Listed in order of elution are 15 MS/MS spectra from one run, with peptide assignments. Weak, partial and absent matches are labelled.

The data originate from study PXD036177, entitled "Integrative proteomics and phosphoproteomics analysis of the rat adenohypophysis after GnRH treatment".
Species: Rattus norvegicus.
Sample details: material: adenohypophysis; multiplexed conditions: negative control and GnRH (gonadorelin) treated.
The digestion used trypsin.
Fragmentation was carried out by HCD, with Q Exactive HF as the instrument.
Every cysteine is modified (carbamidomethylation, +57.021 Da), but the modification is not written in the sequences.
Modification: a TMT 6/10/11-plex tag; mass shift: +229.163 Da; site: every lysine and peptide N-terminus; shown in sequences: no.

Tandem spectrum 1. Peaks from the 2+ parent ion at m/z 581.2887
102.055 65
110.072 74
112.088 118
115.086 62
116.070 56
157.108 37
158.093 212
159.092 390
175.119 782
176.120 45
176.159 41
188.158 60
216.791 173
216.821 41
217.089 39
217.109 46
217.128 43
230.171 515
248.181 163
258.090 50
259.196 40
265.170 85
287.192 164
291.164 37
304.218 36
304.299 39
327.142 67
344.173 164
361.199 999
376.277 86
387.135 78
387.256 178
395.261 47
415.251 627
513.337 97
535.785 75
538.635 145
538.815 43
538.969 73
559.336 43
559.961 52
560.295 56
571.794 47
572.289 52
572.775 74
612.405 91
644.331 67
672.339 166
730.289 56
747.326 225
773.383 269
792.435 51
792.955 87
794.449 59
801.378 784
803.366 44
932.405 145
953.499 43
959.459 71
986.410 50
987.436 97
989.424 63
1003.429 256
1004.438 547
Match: GQPCEWR, probability 99%
Neutral mass: 1160.563 Da
Fragment annotation:
- 175.119: y1
- 361.199: y2
- 747.326: y5
- 287.192: b1
- 415.251: b2
- 672.339: b4
- 801.378: b5
- 157.108: y1-H2O
- 158.093: y1-NH3
- 344.173: y2-NH3
- 259.196: a1
- 387.256: a2
- 773.383: a5
- 572.289: parent-H2O++
- 572.775: parent-NH3++
- 258.090: internal-PC
- 387.135: internal-PCE
- 102.055: imm E
- 112.088: imm R-NH3
- 159.092: imm W
- 230.171: cleaved tag
- 176.120: y1 isotope

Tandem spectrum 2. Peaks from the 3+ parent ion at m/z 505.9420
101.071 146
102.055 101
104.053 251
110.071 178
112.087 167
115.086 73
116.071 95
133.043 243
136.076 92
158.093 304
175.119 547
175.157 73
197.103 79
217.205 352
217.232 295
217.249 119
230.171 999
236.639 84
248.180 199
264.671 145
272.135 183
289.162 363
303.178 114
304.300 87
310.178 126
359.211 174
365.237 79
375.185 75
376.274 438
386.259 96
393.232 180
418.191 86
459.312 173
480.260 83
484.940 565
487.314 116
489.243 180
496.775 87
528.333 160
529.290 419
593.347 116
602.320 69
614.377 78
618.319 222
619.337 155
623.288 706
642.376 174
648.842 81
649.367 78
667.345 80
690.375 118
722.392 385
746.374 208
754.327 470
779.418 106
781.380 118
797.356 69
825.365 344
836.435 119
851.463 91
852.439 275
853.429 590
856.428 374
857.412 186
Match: NQGLQGSLGEQR, probability 99%
Neutral mass: 1514.804 Da
Fragment annotation:
- 175.119: y1
- 303.178: y2
- 489.243: y4
- 602.320: y5
- 746.374: y7
- 529.290: b3
- 642.376: b4
- 158.093: y1-NH3
- 856.428: y8-H2O
- 857.412: y8-NH3
- 614.377: a4
- 101.071: imm Q
- 102.055: imm E
- 112.087: imm R-NH3
- 230.171: cleaved tag
Apparently also in the isolation window: YSLEGGR/2 at m/z 505.78, with y3 289.162, b3 593.347, y6 618.319, b4 722.392, b6 836.435

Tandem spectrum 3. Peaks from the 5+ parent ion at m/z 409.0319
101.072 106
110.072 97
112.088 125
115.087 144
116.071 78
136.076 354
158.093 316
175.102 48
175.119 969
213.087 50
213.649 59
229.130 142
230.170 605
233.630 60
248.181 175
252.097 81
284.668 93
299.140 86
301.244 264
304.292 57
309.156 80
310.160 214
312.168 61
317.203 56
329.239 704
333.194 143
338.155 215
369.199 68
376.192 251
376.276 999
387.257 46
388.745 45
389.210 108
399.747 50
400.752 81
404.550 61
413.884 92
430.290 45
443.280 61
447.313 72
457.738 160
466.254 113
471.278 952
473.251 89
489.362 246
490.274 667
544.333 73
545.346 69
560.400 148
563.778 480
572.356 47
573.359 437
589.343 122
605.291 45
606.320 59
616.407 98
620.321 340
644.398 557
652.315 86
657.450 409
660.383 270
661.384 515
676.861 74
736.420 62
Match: FREDHPDLIQNAK, probability 99%
Neutral mass: 2040.123 Da
Fragment annotation:
- 376.276: y1
- 447.313: y2
- 389.210: b4++
- 457.738: b5++
- 563.778: b7++
- 376.192: b7+++
- 620.321: b8++
- 413.884: b8+++
- 676.861: b9++
- 430.290: y2-NH3
- 544.333: y3-NH3
- 101.072: imm Q
- 110.072: imm H
- 112.088: imm R-NH3
- 230.170: cleaved tag
Apparently also in the isolation window: SPGPPALK/3 at m/z 408.93, with b3 471.278, y2 489.362, y3 560.400, y4 657.450, b6 736.420

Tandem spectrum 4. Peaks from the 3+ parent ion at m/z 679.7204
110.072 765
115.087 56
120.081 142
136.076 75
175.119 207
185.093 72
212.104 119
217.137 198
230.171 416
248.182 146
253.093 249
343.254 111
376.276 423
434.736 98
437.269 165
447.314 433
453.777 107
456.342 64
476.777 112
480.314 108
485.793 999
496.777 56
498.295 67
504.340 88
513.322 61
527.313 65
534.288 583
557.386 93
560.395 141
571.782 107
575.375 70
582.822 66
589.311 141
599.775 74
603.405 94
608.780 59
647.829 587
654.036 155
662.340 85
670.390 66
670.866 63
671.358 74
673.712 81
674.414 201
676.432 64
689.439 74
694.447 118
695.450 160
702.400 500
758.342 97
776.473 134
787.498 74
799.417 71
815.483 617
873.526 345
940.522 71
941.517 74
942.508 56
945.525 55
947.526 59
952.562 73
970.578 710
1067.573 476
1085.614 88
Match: GTSGGLLHDPPSEIAK, probability 99%
Neutral mass: 2036.139 Da
Fragment annotation:
- 376.276: y1
- 447.314: y2
- 560.395: y3
- 689.439: y4
- 776.473: y5
- 873.526: y6
- 437.269: y6++
- 970.578: y7
- 485.793: y7++
- 1085.614: y8
- 589.311: b5
- 702.400: b6
- 815.483: b7
- 476.777: b8++
- 1067.573: b9
- 534.288: b9++
- 952.562: y7-H2O
- 673.712: parent-H2O+++
- 185.093: internal-PS
- 253.093: internal-HD
- 110.072: imm H
- 230.171: cleaved tag

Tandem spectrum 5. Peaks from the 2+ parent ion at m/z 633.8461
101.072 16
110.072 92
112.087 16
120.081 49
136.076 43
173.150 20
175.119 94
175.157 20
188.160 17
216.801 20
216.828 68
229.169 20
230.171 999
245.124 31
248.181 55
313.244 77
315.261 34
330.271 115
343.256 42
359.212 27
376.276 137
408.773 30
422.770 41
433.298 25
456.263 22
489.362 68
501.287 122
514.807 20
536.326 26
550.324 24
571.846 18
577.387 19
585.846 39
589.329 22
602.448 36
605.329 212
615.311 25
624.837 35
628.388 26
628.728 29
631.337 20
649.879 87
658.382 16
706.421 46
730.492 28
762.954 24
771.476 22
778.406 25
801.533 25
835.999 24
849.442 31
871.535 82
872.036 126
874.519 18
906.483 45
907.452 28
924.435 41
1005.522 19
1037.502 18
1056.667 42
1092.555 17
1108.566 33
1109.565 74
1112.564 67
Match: LCQFAGVSR, probability 90%
Neutral mass: 1265.678 Da
Fragment annotation:
- 175.119: y1
- 924.435: y8
- 343.256: b1
- 631.337: b3
- 778.406: b4
- 849.442: b5
- 906.483: b6
- 1005.522: b7
- 1092.555: b8
- 245.124: y2-NH3
- 315.261: a1
- 624.837: parent-H2O++
- 112.087: imm R-NH3
- 120.081: imm F
- 230.171: cleaved tag

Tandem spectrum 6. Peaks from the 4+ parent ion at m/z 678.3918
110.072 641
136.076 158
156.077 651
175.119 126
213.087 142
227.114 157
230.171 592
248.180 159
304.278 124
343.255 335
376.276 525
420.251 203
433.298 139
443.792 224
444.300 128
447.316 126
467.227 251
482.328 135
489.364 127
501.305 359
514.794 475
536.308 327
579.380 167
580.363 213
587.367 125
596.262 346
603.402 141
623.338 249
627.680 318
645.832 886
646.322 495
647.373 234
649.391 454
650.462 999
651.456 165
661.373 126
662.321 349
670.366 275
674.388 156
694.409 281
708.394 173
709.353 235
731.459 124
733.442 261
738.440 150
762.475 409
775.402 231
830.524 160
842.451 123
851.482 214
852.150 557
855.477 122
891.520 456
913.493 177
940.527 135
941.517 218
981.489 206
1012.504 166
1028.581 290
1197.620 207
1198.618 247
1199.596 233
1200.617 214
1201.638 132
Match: KLADDEDYKDVQNLK, probability 98%
Neutral mass: 2709.538 Da
Fragment annotation:
- 376.276: y1
- 489.364: y2
- 603.402: y3
- 731.459: y4
- 830.524: y5
- 733.442: y8++
- 855.477: y10++
- 443.792: b4++
- 501.305: b5++
- 623.338: b7++
- 627.680: b10+++
- 136.076: imm Y
- 230.171: cleaved tag

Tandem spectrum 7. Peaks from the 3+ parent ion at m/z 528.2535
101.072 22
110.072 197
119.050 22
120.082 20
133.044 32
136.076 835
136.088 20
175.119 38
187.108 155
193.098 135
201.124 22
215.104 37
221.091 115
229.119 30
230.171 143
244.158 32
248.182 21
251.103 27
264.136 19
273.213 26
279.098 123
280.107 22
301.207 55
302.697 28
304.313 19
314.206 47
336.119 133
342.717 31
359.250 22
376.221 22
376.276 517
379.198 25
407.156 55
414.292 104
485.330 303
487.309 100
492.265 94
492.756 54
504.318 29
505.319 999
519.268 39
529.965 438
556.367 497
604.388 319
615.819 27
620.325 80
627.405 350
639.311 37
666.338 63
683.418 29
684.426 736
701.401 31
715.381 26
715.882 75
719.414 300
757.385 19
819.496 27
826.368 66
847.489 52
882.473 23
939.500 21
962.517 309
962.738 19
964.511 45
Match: FDQHCFWTGR, probability 90%
Neutral mass: 1581.739 Da
Fragment annotation:
- 175.119: y1
- 519.268: y4
- 666.338: y5
- 826.368: y6
- 492.265: b2
- 620.325: b3
- 757.385: b4
- 379.198: b4++
- 101.072: imm Q
- 110.072: imm H
- 120.082: imm F
- 133.044: imm C(cam)
- 230.171: cleaved tag

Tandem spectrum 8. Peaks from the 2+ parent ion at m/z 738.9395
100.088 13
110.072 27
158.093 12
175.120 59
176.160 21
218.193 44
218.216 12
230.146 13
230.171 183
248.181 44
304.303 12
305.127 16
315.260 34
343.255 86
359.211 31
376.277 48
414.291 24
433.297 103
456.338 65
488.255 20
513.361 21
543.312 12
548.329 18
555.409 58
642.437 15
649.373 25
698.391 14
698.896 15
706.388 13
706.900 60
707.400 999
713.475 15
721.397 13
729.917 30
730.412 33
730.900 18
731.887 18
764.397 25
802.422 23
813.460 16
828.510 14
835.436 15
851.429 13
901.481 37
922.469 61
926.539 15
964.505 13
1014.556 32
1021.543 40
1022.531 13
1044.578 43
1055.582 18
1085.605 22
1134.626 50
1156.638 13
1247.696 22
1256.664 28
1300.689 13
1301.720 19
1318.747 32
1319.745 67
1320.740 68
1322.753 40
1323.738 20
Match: LAVISDSGEK, probability 80%; LAVISDSEGK, probability 10%
The order of two neighbouring residues is in doubt.
Neutral mass: 1475.864 Da
Fragment annotation under the best match:
- 376.277: y1
- 649.373: y4
- 764.397: y5
- 851.429: y6
- 964.505: y7
- 1134.626: y9
- 343.255: b1
- 414.291: b2
- 513.361: b3
- 713.475: b5
- 828.510: b6
- 315.260: a1
- 730.412: parent-NH3++
- 230.171: cleaved tag
Apparently also in the isolation window: EELSNVLAAM[+15.9949]R/2 at m/z 739.40, with y1 175.120, b2 488.255, b5 802.422, b6 901.481, b8 1085.605, b9 1156.638

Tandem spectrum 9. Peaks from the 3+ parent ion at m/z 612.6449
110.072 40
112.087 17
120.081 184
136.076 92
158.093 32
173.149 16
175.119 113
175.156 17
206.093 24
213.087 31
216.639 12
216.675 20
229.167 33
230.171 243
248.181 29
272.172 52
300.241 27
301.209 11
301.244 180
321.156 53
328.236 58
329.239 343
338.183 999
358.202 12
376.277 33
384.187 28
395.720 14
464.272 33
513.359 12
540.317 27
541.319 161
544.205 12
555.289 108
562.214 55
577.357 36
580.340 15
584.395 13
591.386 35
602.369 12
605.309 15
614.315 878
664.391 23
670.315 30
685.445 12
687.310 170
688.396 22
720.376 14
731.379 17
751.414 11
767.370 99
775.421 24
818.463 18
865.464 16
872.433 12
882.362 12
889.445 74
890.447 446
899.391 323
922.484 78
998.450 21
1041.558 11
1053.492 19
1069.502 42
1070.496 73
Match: AYLSSGGGFPDGPEPR, probability 99%
Neutral mass: 1834.913 Da
Fragment annotation:
- 175.119: y1
- 272.172: y2
- 555.289: y5
- 670.315: y6
- 767.370: y7
- 384.187: y7++
- 301.209: b1
- 464.272: b2
- 577.357: b3
- 664.391: b4
- 751.414: b5
- 865.464: b7
- 922.484: b8
- 158.093: y1-NH3
- 112.087: imm R-NH3
- 120.081: imm F
- 136.076: imm Y
- 230.171: cleaved tag

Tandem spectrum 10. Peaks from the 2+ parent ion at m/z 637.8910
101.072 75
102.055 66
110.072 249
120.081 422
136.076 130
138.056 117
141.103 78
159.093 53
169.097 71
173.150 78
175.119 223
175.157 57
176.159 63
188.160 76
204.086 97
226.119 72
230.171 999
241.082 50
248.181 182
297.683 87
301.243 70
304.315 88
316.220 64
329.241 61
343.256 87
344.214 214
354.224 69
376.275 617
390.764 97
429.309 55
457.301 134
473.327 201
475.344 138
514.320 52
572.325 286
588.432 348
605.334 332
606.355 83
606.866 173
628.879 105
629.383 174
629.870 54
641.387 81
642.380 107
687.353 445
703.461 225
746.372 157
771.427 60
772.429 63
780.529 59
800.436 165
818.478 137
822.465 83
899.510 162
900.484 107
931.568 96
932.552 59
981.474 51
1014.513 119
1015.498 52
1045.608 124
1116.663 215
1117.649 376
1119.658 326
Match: NLDDLVK, probability 60%; NIDDLVK, probability 35%
Mass alone cannot separate the I and L versions.
Neutral mass: 1273.767 Da
Fragment annotation under the best match:
- 376.275: y1
- 475.344: y2
- 588.432: y3
- 703.461: y4
- 818.478: y5
- 931.568: y6
- 344.214: b1
- 457.301: b2
- 572.325: b3
- 687.353: b4
- 800.436: b5
- 899.510: b6
- 316.220: a1
- 429.309: a2
- 628.879: parent-H2O++
- 629.383: parent-NH3++
- 230.171: cleaved tag

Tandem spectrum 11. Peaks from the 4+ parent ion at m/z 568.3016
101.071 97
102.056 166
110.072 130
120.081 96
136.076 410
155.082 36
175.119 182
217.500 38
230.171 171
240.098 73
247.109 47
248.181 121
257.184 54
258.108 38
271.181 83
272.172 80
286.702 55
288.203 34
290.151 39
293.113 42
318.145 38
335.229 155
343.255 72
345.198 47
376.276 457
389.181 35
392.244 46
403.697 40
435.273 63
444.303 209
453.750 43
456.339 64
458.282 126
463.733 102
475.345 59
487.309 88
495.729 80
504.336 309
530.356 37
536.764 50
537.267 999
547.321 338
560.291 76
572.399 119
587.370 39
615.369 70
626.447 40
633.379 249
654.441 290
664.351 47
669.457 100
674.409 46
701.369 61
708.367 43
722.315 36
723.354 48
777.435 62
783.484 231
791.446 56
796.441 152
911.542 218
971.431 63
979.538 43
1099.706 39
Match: ESNYTM[+15.9949]PGYALEPPVK, probability 90%
Neutral mass: 2269.177 Da
Fragment annotation:
- 376.276: y1
- 475.345: y2
- 572.399: y3
- 286.702: y3++
- 669.457: y4
- 335.229: y4++
- 560.291: b3
- 723.354: b4
- 971.431: b6
- 318.145: internal-PGY
- 389.181: internal-PGYA
- 102.056: imm E
- 136.076: imm Y
- 230.171: cleaved tag

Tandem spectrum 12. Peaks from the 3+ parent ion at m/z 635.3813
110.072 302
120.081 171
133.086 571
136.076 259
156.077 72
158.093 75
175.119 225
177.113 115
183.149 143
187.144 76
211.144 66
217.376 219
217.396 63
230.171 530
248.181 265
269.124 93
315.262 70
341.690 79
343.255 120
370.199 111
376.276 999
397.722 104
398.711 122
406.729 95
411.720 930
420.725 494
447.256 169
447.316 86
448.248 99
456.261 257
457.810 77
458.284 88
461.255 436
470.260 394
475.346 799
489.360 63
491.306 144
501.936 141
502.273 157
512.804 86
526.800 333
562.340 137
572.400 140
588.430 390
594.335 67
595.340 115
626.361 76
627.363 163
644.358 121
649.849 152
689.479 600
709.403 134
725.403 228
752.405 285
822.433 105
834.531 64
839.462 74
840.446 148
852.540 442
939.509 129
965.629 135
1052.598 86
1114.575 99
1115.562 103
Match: VEHSGTVLYTLVK, probability 99%
Neutral mass: 1903.122 Da
Fragment annotation:
- 376.276: y1
- 475.346: y2
- 588.430: y3
- 689.479: y4
- 852.540: y5
- 965.629: y6
- 458.284: b2
- 595.340: b3
- 341.690: b4++
- 370.199: b5++
- 840.446: b6
- 420.725: b6++
- 939.509: b7
- 470.260: b7++
- 1052.598: b8
- 526.800: b8++
- 834.531: y5-H2O
- 822.433: b6-H2O
- 411.720: b6-H2O++
- 461.255: b7-H2O++
- 649.849: b10-H2O++
- 110.072: imm H
- 136.076: imm Y
- 230.171: cleaved tag

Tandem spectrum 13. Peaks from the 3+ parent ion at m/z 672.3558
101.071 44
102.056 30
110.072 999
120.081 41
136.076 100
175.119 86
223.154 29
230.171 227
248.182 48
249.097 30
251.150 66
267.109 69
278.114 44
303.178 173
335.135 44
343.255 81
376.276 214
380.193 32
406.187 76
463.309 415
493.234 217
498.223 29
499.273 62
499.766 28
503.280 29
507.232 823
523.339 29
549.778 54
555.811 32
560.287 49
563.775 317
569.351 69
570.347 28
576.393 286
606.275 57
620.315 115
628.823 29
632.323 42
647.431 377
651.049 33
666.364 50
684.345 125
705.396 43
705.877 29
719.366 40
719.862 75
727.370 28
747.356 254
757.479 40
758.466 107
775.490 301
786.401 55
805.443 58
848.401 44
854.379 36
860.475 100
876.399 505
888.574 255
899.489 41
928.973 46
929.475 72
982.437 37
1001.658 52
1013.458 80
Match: TCDILASFKDACR, probability 90%
Neutral mass: 2014.046 Da
Fragment annotation:
- 175.119: y1
- 406.187: y3
- 705.396: y10++
- 606.275: b3
- 719.366: b4
- 805.443: b10++
- 860.475: y5-H2O
- 120.081: imm F
- 230.171: cleaved tag

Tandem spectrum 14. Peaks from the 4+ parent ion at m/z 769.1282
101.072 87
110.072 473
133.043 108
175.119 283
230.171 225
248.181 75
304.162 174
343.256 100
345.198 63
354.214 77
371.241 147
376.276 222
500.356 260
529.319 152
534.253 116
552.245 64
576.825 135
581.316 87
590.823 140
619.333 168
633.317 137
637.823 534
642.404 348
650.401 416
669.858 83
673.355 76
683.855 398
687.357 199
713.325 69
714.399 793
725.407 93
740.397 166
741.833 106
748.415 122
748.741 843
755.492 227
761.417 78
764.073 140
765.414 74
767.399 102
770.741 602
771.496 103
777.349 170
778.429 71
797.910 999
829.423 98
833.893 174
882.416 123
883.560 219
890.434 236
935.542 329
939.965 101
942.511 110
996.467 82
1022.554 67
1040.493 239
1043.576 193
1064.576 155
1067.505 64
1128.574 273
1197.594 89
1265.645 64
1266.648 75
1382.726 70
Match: TYSWDNAQVILAGNKCDMEDER, probability 90%
Neutral mass: 3072.484 Da
Fragment annotation:
- 175.119: y1
- 304.162: y2
- 713.325: y9++
- 741.833: y10++
- 777.349: y11++
- 833.893: y12++
- 890.434: y13++
- 939.965: y14++
- 581.316: b3
- 767.399: b4
- 882.416: b5
- 996.467: b6
- 1067.505: b7
- 101.072: imm Q
- 133.043: imm C(cam)
- 230.171: cleaved tag

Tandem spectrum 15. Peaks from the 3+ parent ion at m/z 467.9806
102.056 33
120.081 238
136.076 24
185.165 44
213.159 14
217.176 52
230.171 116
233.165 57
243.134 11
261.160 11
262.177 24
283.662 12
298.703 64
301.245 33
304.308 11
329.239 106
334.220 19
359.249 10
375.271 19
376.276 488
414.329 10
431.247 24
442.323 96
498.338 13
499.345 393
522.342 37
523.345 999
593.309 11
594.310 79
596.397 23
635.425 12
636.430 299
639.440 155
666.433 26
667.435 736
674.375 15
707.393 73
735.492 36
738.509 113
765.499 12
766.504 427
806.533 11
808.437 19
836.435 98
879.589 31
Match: VLGPAVIFK, probability 99%
Neutral mass: 1400.920 Da
Fragment annotation:
- 376.276: y1
- 523.345: y2
- 262.177: y2++
- 636.430: y3
- 735.492: y4
- 806.533: y5
- 329.239: b1
- 442.323: b2
- 499.345: b3
- 596.397: b4
- 667.435: b5
- 766.504: b6
- 879.589: b7
- 359.249: y1-NH3
- 301.245: a1
- 414.329: a2
- 639.440: a5
- 738.509: a6
- 185.165: internal-VI-CO
- 213.159: internal-VI
- 233.165: internal-IF-CO
- 261.160: internal-IF
- 120.081: imm F
- 230.171: cleaved tag